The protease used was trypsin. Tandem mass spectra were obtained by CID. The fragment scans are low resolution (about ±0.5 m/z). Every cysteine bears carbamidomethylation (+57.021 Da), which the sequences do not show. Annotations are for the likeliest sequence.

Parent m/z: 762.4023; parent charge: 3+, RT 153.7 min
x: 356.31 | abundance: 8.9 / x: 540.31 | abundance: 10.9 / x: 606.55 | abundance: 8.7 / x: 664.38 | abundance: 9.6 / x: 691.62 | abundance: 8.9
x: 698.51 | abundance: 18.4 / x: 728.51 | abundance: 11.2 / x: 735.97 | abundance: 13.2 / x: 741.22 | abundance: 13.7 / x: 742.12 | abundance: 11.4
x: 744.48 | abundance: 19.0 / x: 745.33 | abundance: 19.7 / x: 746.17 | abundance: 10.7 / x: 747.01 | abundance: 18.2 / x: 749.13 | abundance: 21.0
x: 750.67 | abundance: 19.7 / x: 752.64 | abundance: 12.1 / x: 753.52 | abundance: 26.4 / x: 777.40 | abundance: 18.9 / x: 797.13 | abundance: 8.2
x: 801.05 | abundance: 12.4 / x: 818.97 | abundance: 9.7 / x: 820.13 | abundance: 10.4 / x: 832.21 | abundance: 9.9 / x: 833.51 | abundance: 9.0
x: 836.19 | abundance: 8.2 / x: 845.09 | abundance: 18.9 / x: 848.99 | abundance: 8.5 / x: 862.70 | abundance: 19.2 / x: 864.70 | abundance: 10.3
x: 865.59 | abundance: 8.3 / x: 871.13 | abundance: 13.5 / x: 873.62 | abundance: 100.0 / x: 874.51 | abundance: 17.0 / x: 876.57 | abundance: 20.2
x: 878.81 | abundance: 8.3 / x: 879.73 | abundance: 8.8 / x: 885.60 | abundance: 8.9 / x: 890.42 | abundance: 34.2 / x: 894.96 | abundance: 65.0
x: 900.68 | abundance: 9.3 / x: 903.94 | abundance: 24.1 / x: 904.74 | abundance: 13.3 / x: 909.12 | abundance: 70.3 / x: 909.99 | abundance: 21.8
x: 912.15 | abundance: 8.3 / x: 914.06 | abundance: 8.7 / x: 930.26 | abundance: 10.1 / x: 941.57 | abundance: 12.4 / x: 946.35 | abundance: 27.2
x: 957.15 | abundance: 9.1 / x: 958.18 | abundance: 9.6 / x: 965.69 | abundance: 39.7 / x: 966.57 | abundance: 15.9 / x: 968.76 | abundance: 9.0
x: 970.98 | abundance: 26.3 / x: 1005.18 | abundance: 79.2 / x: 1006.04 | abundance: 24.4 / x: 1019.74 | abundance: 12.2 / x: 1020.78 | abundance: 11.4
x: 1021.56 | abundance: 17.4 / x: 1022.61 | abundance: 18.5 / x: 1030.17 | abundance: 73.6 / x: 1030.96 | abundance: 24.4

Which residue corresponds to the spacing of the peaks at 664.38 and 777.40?
The gap is 113.02, which matches leucine or isoleucine (L/I), residue mass 113.08.

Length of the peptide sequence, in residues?
The peptide is 20 residues long.

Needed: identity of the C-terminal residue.
R, arginine.

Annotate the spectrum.
356.31 b(3)+ | 540.31 b(5)+ | 664.38 y(5)+ | 698.51 b(13)++ | 744.48 b(7)+ | 777.40 y(6)+ | 845.09 y(14)++ | 873.62 y(15)++ | 890.42 y(7)+ | 909.12 y(16)++ | 946.35 b(9)+ | 965.69 y(17)++ | 1030.17 y(18)++

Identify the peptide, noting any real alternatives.
LLEIAGFDSHTPNIINEFVR, 99%

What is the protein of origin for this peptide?
TROVE domain-containing protein (A0A8W8MFU8), residues 524 to 543.

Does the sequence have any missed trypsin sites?
No site was missed.

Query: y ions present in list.
y5, y6, y7, y14, y15, y16, y17 and y18.

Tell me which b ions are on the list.
b3, b5, b7, b9 and b13.